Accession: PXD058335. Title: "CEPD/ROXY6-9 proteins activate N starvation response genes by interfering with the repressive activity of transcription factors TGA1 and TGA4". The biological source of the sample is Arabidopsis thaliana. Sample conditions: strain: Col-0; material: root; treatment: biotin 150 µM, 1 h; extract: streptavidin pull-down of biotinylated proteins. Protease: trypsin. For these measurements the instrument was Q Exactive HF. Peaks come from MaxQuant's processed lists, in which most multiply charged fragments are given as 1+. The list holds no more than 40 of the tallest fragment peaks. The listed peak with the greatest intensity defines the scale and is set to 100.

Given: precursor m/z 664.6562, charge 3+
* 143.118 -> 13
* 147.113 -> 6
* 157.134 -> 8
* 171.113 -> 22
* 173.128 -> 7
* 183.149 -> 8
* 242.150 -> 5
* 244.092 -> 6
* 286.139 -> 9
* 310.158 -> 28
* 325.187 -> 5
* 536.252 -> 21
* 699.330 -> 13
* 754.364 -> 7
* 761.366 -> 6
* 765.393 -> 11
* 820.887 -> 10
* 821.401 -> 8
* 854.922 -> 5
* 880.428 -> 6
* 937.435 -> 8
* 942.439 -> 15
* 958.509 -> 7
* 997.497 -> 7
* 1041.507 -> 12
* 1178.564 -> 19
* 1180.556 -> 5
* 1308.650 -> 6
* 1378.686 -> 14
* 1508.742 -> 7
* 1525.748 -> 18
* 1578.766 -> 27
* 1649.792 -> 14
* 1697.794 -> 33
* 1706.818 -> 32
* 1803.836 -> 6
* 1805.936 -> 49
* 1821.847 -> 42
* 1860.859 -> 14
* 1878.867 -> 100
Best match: LGDGAAESLHVKDYK[Biotin]Y (prob. 0.85) or anything else (prob. 0.15)
Mods: biotinylation on K15 | Precursor error: +0.5 ppm | Intensity explained: 59% | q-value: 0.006 | Precursor neutral mass: 1990.947 Da
Identified fragments: a2 = 143.118 | b2 = 171.113 | internal DGA = 244.092 | b3 = 286.139 | y2 = 536.252 | y10++ = 754.364 | internal KDYK[Biotin] = 761.366 | y5 = 942.439 | y6 = 1041.507 | y7 = 1178.564 | y9 = 1378.686 | y11 = 1578.766 | y12 = 1649.792 | y13 = 1706.818 | y14-H2O = 1803.836 | y14 = 1821.847 | y15-H2O = 1860.859 | y15 = 1878.867